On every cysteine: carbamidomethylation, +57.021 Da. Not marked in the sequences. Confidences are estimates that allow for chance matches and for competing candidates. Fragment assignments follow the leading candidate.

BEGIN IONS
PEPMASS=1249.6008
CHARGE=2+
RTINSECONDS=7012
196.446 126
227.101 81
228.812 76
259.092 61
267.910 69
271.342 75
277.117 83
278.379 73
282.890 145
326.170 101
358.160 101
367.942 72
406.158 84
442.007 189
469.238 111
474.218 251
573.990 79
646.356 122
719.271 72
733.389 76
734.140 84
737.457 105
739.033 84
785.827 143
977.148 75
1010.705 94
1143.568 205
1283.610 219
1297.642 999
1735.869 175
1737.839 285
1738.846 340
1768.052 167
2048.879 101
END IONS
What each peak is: 646.356 [y6], 733.389 [y7], 1143.568 [y11], 1297.642 [y13], 277.117 [b2], 406.158 [b3], 326.170 [internal-PEV], 358.160 [internal-EEV]
Peptide call: FEEVEEPEVIPGPPSESPGMLTK (confidence 90%)
PTMs: none | Monoisotopic mass: 2497.1934 Da | Error: -2.6 ppm | Cleavages seen: 6 of 22 | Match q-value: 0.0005 | Source protein: U4/U6 small nuclear ribonucleoprotein Prp3 (PRPF3, A0A671WNI9) | Taxon: Sparus aurata | Measured neutral mass: 2497.187 Da | Order not shown by the fragments: F1-E2, V4-I10, P11-G12, P13-E16, P18-K23

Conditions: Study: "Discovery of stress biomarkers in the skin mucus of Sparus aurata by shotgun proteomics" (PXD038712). Sample species: Sparus aurata. Recorded for this sample: material: skin mucus; treatment: hypoxia. The proteins were cleaved with trypsin. Tandem mass spectra were obtained on Q Exactive.